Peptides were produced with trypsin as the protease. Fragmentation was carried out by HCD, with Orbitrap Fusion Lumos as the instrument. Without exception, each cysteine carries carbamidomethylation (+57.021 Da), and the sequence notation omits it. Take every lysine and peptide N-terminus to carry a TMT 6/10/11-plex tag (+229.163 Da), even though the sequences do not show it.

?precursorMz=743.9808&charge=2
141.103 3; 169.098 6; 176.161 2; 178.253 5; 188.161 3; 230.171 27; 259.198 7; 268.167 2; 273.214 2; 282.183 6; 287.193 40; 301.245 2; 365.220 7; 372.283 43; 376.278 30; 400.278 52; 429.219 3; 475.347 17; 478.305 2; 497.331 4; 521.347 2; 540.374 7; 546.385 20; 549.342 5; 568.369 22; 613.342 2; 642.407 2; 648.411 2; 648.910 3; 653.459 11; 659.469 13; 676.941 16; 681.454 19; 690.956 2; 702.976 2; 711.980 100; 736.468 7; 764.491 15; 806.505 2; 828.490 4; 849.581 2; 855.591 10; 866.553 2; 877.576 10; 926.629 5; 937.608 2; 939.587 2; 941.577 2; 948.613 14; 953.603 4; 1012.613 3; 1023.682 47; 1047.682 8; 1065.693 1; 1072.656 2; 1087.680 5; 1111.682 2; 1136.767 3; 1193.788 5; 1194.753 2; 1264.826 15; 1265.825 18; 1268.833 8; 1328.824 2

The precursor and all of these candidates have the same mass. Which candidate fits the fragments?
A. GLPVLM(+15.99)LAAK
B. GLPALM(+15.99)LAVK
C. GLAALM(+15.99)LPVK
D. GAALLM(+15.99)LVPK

GLPALM(+15.99)LAVK, labeled B.

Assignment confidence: 99%
Interpreted peaks:
| m/z | ion |
|---|---|
| 141.10 | internal PA-CO |
| 169.10 | internal PA |
| 230.17 | intact tag |
| 259.20 | a1 |
| 282.18 | internal LPA |
| 287.19 | b1 |
| 372.28 | a2 |
| 376.28 | y1 |
| 400.28 | b2 |
| 429.22 | internal PALM(+15.99) |
| 475.35 | y2 |
| 497.33 | b3 |
| 540.37 | a4 |
| 546.39 | y3 |
| 568.37 | b4 |
| 613.34 | internal PALM(+15.99)LA |
| 653.46 | a5 |
| 659.47 | y4 |
| 681.45 | b5 |
| 711.98 | precursor-CH4SO^2 |
| 764.49 | b6-CH4SO |
| 806.51 | y5 |
| 828.49 | b6 |
| 855.59 | y6-CH4SO |
| 877.58 | b7-CH4SO |
| 926.63 | y7-CH4SO |
| 941.58 | b7 |
| 948.61 | b8-CH4SO |
| 1012.61 | b8 |
| 1023.68 | y8-CH4SO |
| 1047.68 | b9-CH4SO |
| 1087.68 | y8 |
| 1111.68 | b9 |
| 1136.77 | y9-CH4SO |